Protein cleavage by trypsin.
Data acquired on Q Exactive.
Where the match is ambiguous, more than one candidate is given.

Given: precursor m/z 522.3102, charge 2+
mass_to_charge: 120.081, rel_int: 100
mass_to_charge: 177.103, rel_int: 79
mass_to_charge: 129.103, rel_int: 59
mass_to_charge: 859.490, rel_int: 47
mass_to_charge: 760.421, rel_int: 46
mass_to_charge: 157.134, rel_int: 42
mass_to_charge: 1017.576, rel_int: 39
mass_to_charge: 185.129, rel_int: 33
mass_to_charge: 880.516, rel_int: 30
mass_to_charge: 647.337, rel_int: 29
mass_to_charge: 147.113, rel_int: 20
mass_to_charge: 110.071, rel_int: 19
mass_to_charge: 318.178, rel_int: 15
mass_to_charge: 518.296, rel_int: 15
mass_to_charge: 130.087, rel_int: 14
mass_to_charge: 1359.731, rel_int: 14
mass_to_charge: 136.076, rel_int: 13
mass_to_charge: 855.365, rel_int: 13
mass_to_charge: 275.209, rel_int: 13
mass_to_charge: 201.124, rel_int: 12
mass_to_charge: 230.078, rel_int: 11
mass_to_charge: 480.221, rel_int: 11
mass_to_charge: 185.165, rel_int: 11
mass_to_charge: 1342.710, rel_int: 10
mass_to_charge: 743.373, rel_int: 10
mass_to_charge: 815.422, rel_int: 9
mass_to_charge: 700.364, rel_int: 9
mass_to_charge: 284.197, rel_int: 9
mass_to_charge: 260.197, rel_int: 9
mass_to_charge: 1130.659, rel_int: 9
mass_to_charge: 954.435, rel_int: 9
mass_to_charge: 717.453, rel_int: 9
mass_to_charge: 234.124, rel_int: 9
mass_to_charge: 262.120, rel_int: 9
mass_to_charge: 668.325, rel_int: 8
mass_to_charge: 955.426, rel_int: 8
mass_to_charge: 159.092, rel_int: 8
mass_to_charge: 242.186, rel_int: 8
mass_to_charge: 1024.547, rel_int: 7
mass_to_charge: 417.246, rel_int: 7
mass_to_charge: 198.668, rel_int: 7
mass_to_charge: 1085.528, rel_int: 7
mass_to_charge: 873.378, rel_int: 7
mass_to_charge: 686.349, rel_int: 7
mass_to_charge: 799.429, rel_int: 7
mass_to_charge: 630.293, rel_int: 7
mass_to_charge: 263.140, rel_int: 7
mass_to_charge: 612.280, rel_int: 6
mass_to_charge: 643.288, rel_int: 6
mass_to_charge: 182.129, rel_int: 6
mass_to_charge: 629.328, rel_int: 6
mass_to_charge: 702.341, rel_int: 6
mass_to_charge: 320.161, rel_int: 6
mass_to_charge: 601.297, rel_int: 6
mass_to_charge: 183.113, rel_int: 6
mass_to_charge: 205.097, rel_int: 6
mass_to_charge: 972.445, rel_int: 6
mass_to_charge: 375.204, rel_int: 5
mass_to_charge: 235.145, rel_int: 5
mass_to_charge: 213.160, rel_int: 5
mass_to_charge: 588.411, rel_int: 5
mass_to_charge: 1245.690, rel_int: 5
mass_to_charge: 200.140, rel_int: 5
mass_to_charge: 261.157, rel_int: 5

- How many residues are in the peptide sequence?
  Length: 10 residues.

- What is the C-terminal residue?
  Lysine, K.

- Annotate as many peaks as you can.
  y1 +K at 147.113, y2 +N at 261.157, y3 +G at 318.178, y4 +V at 417.246, y5 +T at 518.296, y6 +E at 647.337, y7 +L at 760.421, y8 +V at 859.490, b2 +AI at 185.129, b3 +V at 284.197, y1-H2O at 129.103, y1-NH3 at 130.087, y6-H2O at 629.328, a2 at 157.134

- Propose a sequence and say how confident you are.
  AIVLETVGNK - almost certain, 99%
Likely also present: GFNDIHYETVIKK (3+), giving b2 at 205.097, y2 at 275.209, y5 at 588.411, y6 at 717.453, y7 at 880.516, y8 at 1017.576, y9 at 1130.659, y10 at 1245.690, y11 at 1359.731